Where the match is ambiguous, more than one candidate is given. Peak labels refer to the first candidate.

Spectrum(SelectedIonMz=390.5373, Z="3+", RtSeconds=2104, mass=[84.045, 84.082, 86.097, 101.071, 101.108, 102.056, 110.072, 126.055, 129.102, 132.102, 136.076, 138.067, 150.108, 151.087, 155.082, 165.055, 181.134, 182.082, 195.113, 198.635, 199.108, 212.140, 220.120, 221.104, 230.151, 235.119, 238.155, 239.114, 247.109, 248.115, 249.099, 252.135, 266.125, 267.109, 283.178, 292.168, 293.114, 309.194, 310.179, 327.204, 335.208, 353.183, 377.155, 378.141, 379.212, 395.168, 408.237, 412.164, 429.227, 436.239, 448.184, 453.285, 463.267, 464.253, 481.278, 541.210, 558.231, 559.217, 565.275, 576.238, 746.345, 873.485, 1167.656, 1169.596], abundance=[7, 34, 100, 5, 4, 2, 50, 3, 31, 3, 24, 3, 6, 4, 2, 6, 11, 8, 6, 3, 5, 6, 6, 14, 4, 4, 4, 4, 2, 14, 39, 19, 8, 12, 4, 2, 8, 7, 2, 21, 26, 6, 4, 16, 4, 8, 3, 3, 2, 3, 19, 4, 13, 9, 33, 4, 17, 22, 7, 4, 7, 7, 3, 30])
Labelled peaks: imm(L/I) = 86.097, imm(H) = 110.072, internal-HE-H2O = 249.099, imm(K-NH3) = 84.082, b5 = 481.278, p = 1169.596, imm(Y) = 136.076, y4-NH3 = 559.217, b3 = 327.204, y3 = 448.184, internal-PPG = 252.135, y4-H2O = 558.231, b5-H2O = 463.267, internal-HE = 267.109, b5-NH3 = 464.253, internal-QHE = 395.168, y2-H2O = 293.114, internal-QH = 266.125, y1 = 182.082, y6 = 746.345, b3-H2O = 309.194, imm(E-H2O) = 84.045, b2-H2O = 212.140, internal-PP = 195.113, internal-TPPG = 353.183, imm(Q) = 101.071, internal-TP = 199.108, a1 = 101.108, b2 = 230.151, y4 = 576.238, internal-QHE-H2O = 377.155, internal-LQH = 379.212, a5 = 453.285, internal-HE-CO = 239.114, internal-PG = 155.082, imm(E) = 102.056, b3-NH3 = 310.179
Leading candidate: KTPPGLQHEY
Conf.: 99%
Runners-up: nothing close
PTMs: none
Chemical formula: C53H80N14O16
Monoisotopic mass: 1168.5877 Da
Intensity explained: 74%
Bonds covered: 7 of 9
From protein: Nucleoporin p58/p45 (NUP58, Q9BVL2)
Protein positions: 330-339
Protein's organism: Homo sapiens
Measured neutral mass: 1168.590 Da

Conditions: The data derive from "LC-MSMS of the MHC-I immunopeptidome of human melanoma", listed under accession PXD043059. Species of origin: Homo sapiens. Sample conditions: extract: MHC class I immunoprecipitated peptides. A protease was not used on the sample before the peptides were measured. Acquisition instrument: orbitrap.